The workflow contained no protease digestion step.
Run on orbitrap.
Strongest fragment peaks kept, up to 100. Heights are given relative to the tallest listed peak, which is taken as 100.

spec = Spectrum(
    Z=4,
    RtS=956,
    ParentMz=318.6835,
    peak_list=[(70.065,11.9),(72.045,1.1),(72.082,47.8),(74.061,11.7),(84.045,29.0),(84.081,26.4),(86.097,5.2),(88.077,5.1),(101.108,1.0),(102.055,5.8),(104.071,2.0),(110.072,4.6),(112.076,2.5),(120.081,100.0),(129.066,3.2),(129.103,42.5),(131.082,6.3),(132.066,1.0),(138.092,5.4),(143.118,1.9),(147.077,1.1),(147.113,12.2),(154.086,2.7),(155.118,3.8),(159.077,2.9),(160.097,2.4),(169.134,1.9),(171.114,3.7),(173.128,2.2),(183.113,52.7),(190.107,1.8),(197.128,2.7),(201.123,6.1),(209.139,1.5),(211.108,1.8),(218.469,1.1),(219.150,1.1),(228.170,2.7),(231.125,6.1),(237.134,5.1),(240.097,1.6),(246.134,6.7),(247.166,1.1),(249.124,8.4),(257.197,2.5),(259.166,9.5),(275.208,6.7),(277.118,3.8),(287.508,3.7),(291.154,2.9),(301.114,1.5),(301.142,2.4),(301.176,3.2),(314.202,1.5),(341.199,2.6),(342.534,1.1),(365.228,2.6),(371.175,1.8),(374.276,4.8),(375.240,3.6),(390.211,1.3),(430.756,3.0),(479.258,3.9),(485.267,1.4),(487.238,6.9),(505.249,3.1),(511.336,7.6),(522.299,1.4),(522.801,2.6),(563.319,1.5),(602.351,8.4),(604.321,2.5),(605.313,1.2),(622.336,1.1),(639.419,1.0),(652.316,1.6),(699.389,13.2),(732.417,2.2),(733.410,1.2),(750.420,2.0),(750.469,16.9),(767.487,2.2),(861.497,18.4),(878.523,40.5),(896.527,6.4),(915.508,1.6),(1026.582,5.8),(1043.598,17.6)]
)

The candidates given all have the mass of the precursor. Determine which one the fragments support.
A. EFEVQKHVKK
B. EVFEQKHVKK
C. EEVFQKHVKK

Choice B, EVFEQKHVKK. Matched b and y ions by option: 9 for A, 11 for B and 8 for C.

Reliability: very high, 99%
Fragment annotation: 147.113: y1, 74.061: y1^2+, 275.208: y2, 374.276: y3, 511.336: y4, 171.114: y4^3+, 639.419: y5, 767.487: y6, 896.527: y7, 1043.598: y8, 522.299: y8^2+, 129.103: y1-H2O, 257.197: y2-H2O, 750.469: y6-NH3, 878.523: y7-H2O, 1026.582: y8-NH3, 563.319: y9-NH3^2+, 211.108: b2-H2O, 102.055: a1, 201.123: a2, 209.139: internal HV-CO, 228.170: internal VK, 237.134: internal HV, 249.124: internal FE-CO, 277.118: internal FE, 365.228: internal KHV, 72.082: imm(V), 84.045: imm(E-H2O), 84.081: imm(K-NH3), 101.108: imm(K), 110.072: imm(H), 120.081: imm(F)